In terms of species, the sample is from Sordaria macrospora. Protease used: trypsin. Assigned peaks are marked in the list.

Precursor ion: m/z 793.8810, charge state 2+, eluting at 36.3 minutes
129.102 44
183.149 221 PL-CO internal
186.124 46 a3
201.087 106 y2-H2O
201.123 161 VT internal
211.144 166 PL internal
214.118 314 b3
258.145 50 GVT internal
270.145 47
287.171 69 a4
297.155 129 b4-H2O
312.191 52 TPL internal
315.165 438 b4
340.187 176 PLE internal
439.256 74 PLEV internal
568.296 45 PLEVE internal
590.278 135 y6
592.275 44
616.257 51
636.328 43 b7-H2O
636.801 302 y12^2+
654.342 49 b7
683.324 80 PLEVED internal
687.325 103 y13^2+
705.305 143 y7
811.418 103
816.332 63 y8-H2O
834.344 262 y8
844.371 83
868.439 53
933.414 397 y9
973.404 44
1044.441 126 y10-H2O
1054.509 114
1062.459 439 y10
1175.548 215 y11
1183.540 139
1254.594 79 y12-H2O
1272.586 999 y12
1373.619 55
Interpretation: GGVTPLEVEDKGGEEA (99%)
Formula: C66H107N17O28
Theoretical neutral mass: 1585.7471 Da
Precursor mass error: +0.2 ppm
Matched intensity: 88%
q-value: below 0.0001
Protein match: Altered inheritance of mitochondria protein 21 (SMACR_03393, A0A8S8ZTY2)
Organism: Sordaria macrospora
Measured neutral mass: 1585.747 Da
Order not fixed by the main ion series: G1-V3, K11-A16